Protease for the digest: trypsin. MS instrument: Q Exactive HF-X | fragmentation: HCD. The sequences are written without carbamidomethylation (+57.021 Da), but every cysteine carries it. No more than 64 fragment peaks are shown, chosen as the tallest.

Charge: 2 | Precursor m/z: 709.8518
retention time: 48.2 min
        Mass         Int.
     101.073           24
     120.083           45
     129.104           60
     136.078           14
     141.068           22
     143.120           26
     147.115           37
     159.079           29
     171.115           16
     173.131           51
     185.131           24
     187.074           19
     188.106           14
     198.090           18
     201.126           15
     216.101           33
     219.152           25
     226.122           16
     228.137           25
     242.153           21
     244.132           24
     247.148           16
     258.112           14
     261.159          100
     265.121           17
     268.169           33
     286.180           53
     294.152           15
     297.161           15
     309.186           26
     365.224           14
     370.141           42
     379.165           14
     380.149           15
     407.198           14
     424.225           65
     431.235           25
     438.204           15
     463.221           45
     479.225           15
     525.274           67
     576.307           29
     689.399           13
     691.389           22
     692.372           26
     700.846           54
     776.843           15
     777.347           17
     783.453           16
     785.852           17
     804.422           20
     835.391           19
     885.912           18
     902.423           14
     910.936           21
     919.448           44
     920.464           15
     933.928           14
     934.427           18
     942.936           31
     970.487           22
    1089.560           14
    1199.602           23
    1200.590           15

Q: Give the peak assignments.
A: 147.115 = y1 | 463.221 = y5 | 576.307 = y6 | 689.399 = y7 | 804.422 = y8 | 919.448 = y9 | 1089.560 = y11 | 216.101 = b2 | 129.104 = y1-H2O | 244.132 = y2-H2O | 902.423 = y9-NH3 | 198.090 = b2-H2O | 370.141 = b4-NH3 | 101.073 = a1 | 188.106 = a2 | 700.846 = precursor-H2O 2+ | 228.137 = internal LGG

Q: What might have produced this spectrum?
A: QSNGLDDILGGSDK (99%)